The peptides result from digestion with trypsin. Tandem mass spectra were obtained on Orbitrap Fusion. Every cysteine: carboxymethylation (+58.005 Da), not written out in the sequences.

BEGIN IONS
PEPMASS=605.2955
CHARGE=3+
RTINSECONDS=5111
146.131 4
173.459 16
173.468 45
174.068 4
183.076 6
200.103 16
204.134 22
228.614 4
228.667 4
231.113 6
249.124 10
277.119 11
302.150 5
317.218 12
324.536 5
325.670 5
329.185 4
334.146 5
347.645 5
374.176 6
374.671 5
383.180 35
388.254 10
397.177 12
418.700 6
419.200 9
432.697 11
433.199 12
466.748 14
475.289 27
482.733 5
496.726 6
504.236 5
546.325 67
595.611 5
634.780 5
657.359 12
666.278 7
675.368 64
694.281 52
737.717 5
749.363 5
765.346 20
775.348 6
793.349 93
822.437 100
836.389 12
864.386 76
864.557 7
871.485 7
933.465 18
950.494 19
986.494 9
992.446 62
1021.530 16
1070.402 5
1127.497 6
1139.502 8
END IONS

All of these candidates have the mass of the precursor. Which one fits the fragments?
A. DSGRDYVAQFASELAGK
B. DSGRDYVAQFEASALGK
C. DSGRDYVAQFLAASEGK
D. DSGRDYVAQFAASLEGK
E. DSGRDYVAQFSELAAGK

Answer: B

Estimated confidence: confident
Annotated peaks: 200.103 internal AQ | 204.134 y2 | 249.124 internal FE-CO | 277.119 internal FE | 317.218 y3 | 329.185 y7-H2O^2 | 347.645 b6^2 | 388.254 y4 | 397.177 b7^2 | 432.697 b8^2 | 466.748 y9-H2O^2 | 475.289 y5 | 496.726 b9^2 | 546.325 y6 | 634.780 b11^2 | 657.359 y7-H2O | 675.368 y7 | 694.281 b6 | 793.349 b7 | 822.437 y8 | 836.389 a8 | 864.386 b8 | 933.465 y9-NH3 | 950.494 y9 | 992.446 b9 | 1021.530 y10 | 1139.502 b10